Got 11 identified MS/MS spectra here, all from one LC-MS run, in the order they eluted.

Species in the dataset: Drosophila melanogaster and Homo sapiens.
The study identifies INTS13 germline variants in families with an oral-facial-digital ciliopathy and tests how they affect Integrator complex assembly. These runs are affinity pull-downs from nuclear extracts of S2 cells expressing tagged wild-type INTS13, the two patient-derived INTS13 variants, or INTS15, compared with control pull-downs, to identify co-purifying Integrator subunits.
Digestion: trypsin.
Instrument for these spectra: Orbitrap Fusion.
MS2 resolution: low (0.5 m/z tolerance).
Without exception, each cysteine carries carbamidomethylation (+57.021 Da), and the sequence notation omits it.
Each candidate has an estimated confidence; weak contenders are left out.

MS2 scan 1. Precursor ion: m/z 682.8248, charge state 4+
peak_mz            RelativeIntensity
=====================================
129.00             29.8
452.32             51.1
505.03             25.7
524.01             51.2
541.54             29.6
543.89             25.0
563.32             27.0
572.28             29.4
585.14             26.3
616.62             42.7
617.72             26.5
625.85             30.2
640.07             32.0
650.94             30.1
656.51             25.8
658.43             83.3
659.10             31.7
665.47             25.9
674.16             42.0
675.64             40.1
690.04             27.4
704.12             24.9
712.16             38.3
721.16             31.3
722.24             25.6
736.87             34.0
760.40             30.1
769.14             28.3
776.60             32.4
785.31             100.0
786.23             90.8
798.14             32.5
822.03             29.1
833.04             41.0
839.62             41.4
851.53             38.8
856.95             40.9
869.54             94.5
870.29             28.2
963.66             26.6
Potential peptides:
1) SNKESTGVSTPAPGSASGSNSGNTTPAHK (90%)
Matched intensity: 25%
Annotated peaks: [(129.00, "y1-H2O"), (452.32, "y4"), (524.01, "y17³⁺"), (704.12, "b7"), (785.31, "y17²⁺"), (869.54, "y19²⁺"), (963.66, "y21²⁺")]

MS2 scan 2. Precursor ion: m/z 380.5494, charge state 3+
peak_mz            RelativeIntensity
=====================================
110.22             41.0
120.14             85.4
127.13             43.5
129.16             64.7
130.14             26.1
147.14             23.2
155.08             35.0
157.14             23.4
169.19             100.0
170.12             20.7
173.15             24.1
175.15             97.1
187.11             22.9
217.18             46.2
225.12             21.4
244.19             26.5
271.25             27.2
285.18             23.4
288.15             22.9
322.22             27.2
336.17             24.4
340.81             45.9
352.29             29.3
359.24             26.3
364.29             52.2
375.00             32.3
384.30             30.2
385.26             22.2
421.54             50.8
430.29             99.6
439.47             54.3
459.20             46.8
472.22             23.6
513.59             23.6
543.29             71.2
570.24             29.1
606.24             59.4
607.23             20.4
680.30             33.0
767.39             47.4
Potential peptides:
1) LMQSHLAAIR (99%)
Matched intensity: 39%
Annotated peaks: [(110.22, "Imm-H"), (157.14, "y1-H2O"), (175.15, "y1"), (187.11, "b3²⁺"), (217.18, "a2"), (288.15, "y2"), (340.81, "y6²⁺"), (359.24, "y3"), (384.30, "y7²⁺"), (430.29, "y4"), (513.59, "y9²⁺"), (543.29, "y5"), (680.30, "y6"), (767.39, "y7")]

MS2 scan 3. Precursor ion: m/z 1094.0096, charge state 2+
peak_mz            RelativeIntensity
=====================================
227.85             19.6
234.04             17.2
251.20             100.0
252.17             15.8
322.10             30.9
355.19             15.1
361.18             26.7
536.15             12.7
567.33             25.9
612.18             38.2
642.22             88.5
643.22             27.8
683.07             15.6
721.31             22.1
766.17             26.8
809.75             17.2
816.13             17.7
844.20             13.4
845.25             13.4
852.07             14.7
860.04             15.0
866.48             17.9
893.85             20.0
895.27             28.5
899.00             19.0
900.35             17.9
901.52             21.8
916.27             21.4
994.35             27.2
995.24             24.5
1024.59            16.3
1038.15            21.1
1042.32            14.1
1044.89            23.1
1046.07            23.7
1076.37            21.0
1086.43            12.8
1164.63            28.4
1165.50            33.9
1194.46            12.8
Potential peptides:
1) LHAEDEAQEGIVSSSGESSVR (90%)
Matched intensity: 35%
Annotated peaks: [(251.20, "b2"), (322.10, "b3"), (361.18, "y3"), (721.31, "y7"), (766.17, "b7"), (866.48, "a8"), (895.27, "y9"), (994.35, "y10"), (1164.63, "y12"), (1165.50, "a11")]

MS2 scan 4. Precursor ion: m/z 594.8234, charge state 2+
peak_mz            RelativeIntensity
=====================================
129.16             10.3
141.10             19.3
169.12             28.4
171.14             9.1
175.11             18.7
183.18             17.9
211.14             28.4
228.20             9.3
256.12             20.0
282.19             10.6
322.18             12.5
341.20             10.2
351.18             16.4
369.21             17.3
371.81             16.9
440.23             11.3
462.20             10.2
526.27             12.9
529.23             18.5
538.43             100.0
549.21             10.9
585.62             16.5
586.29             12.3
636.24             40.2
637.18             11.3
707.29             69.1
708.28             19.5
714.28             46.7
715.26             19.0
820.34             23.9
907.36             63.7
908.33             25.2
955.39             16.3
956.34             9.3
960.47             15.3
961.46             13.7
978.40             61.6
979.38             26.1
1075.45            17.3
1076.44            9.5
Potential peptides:
1) IPASLASSGMVR (99%)
Matched intensity: 73%
Annotated peaks: [(175.11, "y1"), (183.18, "a2"), (211.14, "b2"), (256.12, "y2-H2O"), (282.19, "b3"), (341.20, "a4"), (351.18, "b4-H2O"), (369.21, "b4"), (462.20, "y4"), (529.23, "y11-H2O²⁺"), (538.43, "y11²⁺"), (549.21, "y5"), (585.62, "p-H2O²⁺"), (636.24, "y6"), (637.18, "y6 iso1"), (707.29, "y7"), (708.28, "y7 iso1"), (820.34, "y8"), (907.36, "y9"), (908.33, "y9 iso1"), (960.47, "y10-H2O"), (978.40, "y10"), (979.38, "y10 iso1"), (1075.45, "y11"), (1076.44, "y11 iso1")]

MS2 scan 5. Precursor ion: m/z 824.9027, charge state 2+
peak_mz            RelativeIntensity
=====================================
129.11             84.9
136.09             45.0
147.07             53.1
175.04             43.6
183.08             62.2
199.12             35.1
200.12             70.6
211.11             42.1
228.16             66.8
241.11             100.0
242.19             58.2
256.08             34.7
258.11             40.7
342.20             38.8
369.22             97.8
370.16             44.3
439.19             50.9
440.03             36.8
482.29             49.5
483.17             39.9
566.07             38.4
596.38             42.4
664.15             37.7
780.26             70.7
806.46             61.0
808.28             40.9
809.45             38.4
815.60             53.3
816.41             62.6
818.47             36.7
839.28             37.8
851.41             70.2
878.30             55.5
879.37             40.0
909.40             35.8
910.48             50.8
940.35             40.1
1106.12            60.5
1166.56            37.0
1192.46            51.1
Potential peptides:
1) QVNDPLMASQVDFGK (90%)
Matched intensity: 32%
Annotated peaks: [(129.11, "y1-H2O"), (147.07, "y1"), (200.12, "a2"), (211.11, "b2-NH3"), (228.16, "b2"), (342.20, "b3"), (439.19, "b4-H2O"), (780.26, "y7"), (815.60, "p-H2O²⁺"), (851.41, "y8"), (1192.46, "y11")]

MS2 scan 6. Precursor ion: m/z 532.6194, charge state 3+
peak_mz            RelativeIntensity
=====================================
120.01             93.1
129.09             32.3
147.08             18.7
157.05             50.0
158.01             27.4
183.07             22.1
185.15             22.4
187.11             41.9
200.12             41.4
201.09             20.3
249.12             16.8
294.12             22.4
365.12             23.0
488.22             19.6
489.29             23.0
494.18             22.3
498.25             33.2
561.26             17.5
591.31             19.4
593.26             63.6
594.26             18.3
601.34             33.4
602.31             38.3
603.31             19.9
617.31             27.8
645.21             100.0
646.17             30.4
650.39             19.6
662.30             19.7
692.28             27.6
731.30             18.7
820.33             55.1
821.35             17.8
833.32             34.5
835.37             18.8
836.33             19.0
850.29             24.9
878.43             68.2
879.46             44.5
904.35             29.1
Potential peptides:
1) MRPIFMGAVVEAFK (99%)
Matched intensity: 52%
Annotated peaks: [(120.01, "Imm-F"), (129.09, "y1-H2O"), (147.08, "y1"), (183.07, "y3²⁺"), (294.12, "y2"), (365.12, "y3"), (494.18, "y4"), (498.25, "b4"), (593.26, "y5"), (594.26, "y5 iso1"), (617.31, "a5"), (645.21, "b5"), (646.17, "b5 iso1"), (692.28, "y6"), (820.33, "y8"), (821.35, "y8 iso1"), (833.32, "b7"), (904.35, "b8")]

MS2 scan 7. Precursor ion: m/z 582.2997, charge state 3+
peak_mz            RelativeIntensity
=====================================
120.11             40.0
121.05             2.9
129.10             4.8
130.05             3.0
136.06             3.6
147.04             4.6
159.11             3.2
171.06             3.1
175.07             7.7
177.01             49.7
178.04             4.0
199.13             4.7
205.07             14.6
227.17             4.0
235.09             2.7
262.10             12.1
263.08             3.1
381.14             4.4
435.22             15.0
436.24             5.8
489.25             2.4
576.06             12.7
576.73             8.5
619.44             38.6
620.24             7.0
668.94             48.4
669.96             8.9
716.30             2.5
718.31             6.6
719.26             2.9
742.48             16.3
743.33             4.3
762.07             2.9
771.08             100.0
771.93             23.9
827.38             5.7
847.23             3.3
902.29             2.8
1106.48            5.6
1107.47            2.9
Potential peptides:
1) GFGFVSFREPADFIR (99%)
Matched intensity: 76%
Annotated peaks: [(120.11, "Imm-F"), (175.07, "y1"), (177.01, "a2"), (205.07, "b2"), (262.10, "b3"), (381.14, "a4"), (435.22, "y3"), (436.24, "y3 iso1"), (576.06, "y9²⁺"), (619.44, "y10²⁺"), (668.94, "y11²⁺"), (718.31, "y6"), (719.26, "y6 iso1"), (742.48, "y12²⁺"), (771.08, "y13²⁺"), (1106.48, "b10-H2O")]

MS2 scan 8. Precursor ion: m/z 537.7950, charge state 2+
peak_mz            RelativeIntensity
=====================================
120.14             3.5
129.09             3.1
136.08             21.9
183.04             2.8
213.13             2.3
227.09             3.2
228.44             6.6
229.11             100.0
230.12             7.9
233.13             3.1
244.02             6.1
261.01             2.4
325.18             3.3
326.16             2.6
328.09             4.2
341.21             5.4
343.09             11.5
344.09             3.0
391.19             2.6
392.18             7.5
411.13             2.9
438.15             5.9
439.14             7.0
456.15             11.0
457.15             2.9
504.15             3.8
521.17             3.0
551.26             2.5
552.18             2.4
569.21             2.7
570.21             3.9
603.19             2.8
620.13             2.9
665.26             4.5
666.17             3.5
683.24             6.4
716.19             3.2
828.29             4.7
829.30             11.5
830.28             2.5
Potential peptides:
1) QDVLINYPL (99%)
Matched intensity: 73%
Annotated peaks: [(136.08, "Imm-Y"), (227.09, "b2-NH3"), (229.11, "y2"), (244.02, "b2"), (325.18, "b3-H2O"), (343.09, "b3"), (392.18, "y3"), (438.15, "b4-H2O"), (439.14, "b4-NH3"), (456.15, "b4"), (457.15, "b4 iso1"), (551.26, "b5-H2O"), (569.21, "b5"), (665.26, "b6-H2O"), (683.24, "b6"), (828.29, "b7-H2O"), (829.30, "b7-NH3"), (830.28, "b7-NH3 iso1")]

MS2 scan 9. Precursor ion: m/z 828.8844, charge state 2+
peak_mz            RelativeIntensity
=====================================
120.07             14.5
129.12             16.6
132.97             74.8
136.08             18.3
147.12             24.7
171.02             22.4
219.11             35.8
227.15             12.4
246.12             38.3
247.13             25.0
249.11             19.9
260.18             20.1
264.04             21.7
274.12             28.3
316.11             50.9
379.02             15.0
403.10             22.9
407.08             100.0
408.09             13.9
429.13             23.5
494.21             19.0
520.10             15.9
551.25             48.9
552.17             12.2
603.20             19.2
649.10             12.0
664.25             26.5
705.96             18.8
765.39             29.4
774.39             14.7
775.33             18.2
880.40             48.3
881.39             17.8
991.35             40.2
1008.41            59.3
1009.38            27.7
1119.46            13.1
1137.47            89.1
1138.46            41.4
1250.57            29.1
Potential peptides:
1) DMCLEQDTLGSFLK (99%)
Matched intensity: 62%
Annotated peaks: [(120.07, "Imm-F"), (129.12, "y1-H2O"), (147.12, "y1"), (219.11, "a2"), (260.18, "y2"), (379.02, "a3"), (407.08, "b3"), (408.09, "b3 iso1"), (494.21, "y4"), (520.10, "b4"), (551.25, "y5"), (552.17, "y5 iso1"), (649.10, "b5"), (664.25, "y6"), (705.96, "y12²⁺"), (765.39, "y7"), (880.40, "y8"), (881.39, "y8 iso1"), (1008.41, "y9"), (1009.38, "y9 iso1"), (1119.46, "y10-H2O"), (1137.47, "y10"), (1138.46, "y10 iso1"), (1250.57, "y11")]

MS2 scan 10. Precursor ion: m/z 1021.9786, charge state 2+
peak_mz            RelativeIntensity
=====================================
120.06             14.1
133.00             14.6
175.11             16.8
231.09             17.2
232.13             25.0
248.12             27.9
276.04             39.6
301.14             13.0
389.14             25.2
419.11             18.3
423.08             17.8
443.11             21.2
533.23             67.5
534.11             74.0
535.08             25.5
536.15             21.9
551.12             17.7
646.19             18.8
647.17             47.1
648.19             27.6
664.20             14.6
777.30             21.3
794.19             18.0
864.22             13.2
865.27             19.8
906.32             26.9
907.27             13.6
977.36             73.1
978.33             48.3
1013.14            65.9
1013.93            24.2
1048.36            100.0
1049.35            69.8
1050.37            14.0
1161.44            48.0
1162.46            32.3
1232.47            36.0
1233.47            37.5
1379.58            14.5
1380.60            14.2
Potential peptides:
1) QFCDLFALAAEEDTTVGR (99%)
Matched intensity: 84%
Annotated peaks: [(120.06, "Imm-F"), (175.11, "y1"), (232.13, "y2"), (248.12, "a2"), (276.04, "b2"), (419.11, "b3-NH3"), (533.23, "y5"), (534.11, "b4-NH3"), (535.08, "b4-NH3 iso1"), (551.12, "b4"), (646.19, "b5-H2O"), (647.17, "b5-NH3"), (648.19, "y6"), (664.20, "b5"), (777.30, "y7"), (794.19, "b6-NH3"), (864.22, "b7-H2O"), (865.27, "b7-NH3"), (906.32, "y8"), (907.27, "y8 iso1"), (977.36, "y9"), (978.33, "y9 iso1"), (1013.14, "p-H2O²⁺"), (1048.36, "y10"), (1049.35, "y10 iso1"), (1161.44, "y11"), (1162.46, "y11 iso1"), (1232.47, "y12"), (1379.58, "y13"), (1380.60, "y13 iso1")]

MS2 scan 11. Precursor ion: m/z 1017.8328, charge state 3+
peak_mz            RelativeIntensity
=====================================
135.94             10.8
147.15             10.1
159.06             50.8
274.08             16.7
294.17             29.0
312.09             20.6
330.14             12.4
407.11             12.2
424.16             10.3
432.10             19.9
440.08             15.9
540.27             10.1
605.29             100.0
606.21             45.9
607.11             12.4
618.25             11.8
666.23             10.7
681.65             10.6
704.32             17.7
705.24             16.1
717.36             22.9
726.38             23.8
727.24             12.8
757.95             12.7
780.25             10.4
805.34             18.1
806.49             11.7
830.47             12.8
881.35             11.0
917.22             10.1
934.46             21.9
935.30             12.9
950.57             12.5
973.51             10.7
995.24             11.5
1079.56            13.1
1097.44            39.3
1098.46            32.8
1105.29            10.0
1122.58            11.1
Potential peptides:
1) LYNQM[Oxidation]SQIQLDTVSWMYETVPTLFK (90%)
Matched intensity: 66%
Annotated peaks: [(135.94, "Imm-Y"), (147.15, "y1"), (159.06, "Imm-W"), (294.17, "y2"), (407.11, "y3"), (605.29, "y5"), (606.21, "y5 iso1"), (618.25, "b10²⁺"), (666.23, "b5"), (704.32, "y6"), (717.36, "b12-H2O²⁺"), (726.38, "b12²⁺"), (805.34, "y7"), (806.49, "y7 iso1"), (881.35, "b7"), (934.46, "y8"), (935.30, "y8 iso1"), (1079.56, "y9-H2O"), (1097.44, "y9"), (1098.46, "y9 iso1")]